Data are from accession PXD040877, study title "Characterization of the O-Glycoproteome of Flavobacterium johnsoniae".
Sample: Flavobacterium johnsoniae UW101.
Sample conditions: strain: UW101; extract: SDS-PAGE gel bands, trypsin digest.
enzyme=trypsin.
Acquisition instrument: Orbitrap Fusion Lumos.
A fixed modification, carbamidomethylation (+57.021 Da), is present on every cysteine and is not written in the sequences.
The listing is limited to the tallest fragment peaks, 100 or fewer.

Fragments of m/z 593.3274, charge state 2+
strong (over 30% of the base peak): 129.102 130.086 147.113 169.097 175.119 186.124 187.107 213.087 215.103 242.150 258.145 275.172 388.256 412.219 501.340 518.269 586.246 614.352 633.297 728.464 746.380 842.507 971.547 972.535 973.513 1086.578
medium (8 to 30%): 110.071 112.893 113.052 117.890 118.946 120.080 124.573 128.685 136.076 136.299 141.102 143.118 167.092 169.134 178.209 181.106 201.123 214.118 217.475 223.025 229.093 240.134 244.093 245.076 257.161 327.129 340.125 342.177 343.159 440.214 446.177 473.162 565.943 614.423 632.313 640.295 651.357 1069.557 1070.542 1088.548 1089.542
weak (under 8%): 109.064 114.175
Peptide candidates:
* VDENNIILQK (firm)
Modified residues: none
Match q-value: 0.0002
Protein: Melibiase A (Fjoh_4436, A5FBH3)
Organism: Flavobacterium johnsoniae
Measured neutral mass: 1184.640 Da
Order not shown by the fragments: none
Assignments: 388.256 = y3, 501.340 = y4, 147.113 = y1, 215.103 = b2, 1086.578 = y9, 187.107 = a2, 971.547 = y8, 258.145 = y2-17, 842.507 = y7, 129.102 = y1-18, 275.172 = y2, 728.464 = y6, 130.086 = y1-17, 614.423 = y5, 257.161 = y2-18, 342.177 = NNI internal, 1069.557 = y9-17, 473.162 = DENN internal